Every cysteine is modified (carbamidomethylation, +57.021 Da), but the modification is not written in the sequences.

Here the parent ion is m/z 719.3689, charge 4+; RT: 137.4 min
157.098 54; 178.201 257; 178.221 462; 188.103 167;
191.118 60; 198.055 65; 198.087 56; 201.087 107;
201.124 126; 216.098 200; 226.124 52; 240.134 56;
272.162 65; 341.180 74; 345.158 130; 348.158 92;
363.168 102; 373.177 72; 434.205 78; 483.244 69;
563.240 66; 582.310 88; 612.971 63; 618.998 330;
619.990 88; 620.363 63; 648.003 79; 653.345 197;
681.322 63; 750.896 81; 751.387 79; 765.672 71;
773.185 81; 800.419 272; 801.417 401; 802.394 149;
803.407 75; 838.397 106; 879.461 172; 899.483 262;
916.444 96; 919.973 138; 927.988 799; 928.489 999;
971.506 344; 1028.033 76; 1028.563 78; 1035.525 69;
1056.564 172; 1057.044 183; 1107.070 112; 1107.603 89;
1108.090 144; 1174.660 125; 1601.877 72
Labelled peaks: 483.24 = y4, 582.31 = y5 +V, 653.35 = y6 +A, 800.42 = y7 +F, 899.48 = y8 +V, 1174.66 = y10 +FK, 750.90 = y12^2 +YY, 801.42 = y13^2 +T, 879.46 = y15^2 +GV, 927.99 = y16^2 +P, 619.00 = y16^3, 971.51 = y17^2 +S, 648.00 = y17^3, 1028.03 = y18^2 +L, 1056.56 = y19^2 +G, 1107.07 = y20^2 +T, 216.10 = b2 +NT, 363.17 = b3 +F, 434.21 = b4 +A, 563.24 = b5 +E, 198.09 = b2-H2O, 345.16 = b3-H2O, 916.44 = b9-NH3, 188.10 = a2, 157.10 = internal GV, 201.09 = internal AE, 201.12 = internal VT, 272.16 = internal TGL, 341.18 = internal SPGV, 348.16 = internal FAE, 681.32 = internal PGVTYY, 928.49 = y16^2+i
Best match: NTFAEVTGLSPGVTYYFKVFAVNHGR
Est. probability: 99%
Molecular formula: C134H196N34O37; Precursor error: -1.2 ppm; Backbone bonds with an ion: 18 of 25; Species: Macaca mulatta; Precursor neutral mass: 2873.446 Da

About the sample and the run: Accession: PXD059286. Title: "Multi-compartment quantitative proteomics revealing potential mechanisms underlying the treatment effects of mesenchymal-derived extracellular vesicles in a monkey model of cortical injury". The sample was obtained from Macaca mulatta. Aged female rhesus monkeys received a cortical injury to the hand area of primary motor cortex and were given intravenous vehicle (PBS) or mesenchymal stromal cell-derived extracellular vesicles; brain tissue, CSF and plasma proteomes were profiled over time. These runs are depleted plasma collected 14 days after injury, before the second infusion, from six monkeys. Sample details: material: depleted plasma; health: cortical injury of primary motor cortex; time: 14 days after injury (before second infusion). The protein sample was treated with trypsin for digestion. Note that the data were acquired on Orbitrap Fusion Lumos with HCD fragmentation.